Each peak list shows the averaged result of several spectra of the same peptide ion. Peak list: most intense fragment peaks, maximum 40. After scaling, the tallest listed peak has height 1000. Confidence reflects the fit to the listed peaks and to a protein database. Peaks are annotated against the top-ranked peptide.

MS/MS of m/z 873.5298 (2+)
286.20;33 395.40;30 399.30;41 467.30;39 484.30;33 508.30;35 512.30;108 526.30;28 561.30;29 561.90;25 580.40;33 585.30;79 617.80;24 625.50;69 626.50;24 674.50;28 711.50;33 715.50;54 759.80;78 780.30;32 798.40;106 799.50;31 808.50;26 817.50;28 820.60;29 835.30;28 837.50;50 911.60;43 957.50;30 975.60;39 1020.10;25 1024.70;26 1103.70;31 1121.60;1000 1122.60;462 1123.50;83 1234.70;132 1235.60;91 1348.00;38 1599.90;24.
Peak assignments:
  711.50 y6
  798.40 y7
  911.60 y8
  1024.70 y9
  1121.60 y10
  561.30 y10++
  1234.70 y11
  1348.00 y12
  674.50 y12++
  759.80 y14++
  399.30 b4
  512.30 b5
  625.50 b6
  1599.90 b15
  1103.70 y10-H2O
  817.50 b8-H2O
  484.30 a5
  626.50 b6 iso1
  799.50 y7 iso1
  1122.60 y10 iso1
  1235.60 y11 iso1
Ranked matches:
* LDVALLPLLSHQLSVK (99%)
Mods: none
Elemental formula: C81H140N20O22
Monoisotopic mass: 1745.0451 Da
Explained intensity: 77%
Bond coverage: 9 of 15
Protein: Protein AsmA (asmA, P28249)
Location: 87-102

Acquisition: The sample under study is from Escherichia coli. Fragmentation technique: CID. Fragment masses are of low resolution, good to about 0.5 m/z.